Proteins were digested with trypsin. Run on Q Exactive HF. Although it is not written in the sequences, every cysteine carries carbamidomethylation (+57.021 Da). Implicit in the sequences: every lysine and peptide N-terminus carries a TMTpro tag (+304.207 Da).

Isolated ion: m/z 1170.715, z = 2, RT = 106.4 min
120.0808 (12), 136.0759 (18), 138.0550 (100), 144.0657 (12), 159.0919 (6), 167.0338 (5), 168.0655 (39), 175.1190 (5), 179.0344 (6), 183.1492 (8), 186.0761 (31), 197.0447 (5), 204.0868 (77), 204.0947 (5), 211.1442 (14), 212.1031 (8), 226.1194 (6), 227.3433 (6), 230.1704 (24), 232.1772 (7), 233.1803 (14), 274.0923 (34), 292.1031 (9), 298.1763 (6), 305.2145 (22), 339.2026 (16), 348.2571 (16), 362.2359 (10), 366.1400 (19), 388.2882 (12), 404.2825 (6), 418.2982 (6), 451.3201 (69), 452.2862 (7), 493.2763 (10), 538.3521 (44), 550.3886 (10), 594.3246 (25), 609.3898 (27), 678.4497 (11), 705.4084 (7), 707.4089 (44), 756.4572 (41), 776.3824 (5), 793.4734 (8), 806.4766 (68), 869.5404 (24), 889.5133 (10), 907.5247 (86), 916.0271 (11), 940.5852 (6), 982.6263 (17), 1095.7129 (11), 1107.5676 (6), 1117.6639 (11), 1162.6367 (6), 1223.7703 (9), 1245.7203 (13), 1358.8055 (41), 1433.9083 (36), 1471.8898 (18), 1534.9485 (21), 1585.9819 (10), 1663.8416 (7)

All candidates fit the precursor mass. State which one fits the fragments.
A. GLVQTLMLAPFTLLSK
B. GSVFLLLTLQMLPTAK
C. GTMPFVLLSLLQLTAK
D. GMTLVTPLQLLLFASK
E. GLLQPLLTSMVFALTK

D fits best. Matches (b and y ions) = 3 for A, 2 for B, 3 for C, 20 for D and 4 for E.

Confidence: 0.99
Explained peaks: 120.08 (imm(F)), 183.15 (internal PL-CO), 211.14 (internal PL), 298.18 (internal VTP), 305.21 (cleaved tag), 339.20 (internal PLQ), 362.24 (b(1)), 451.32 (y(1)), 452.29 (internal PLQL), 493.28 (b(2)), 538.35 (y(2)), 594.32 (b(3)), 609.39 (y(3)), 707.41 (b(4)), 756.46 (y(4)), 806.48 (b(5)), 869.54 (y(5)), 889.51 (b(6)-H2O), 907.52 (b(6)), 982.63 (y(6)), 1095.71 (y(7)), 1117.66 (b(8)), 1223.77 (y(8)), 1245.72 (b(9)), 1358.81 (b(10)), 1433.91 (y(10)), 1471.89 (b(11)), 1534.95 (y(11))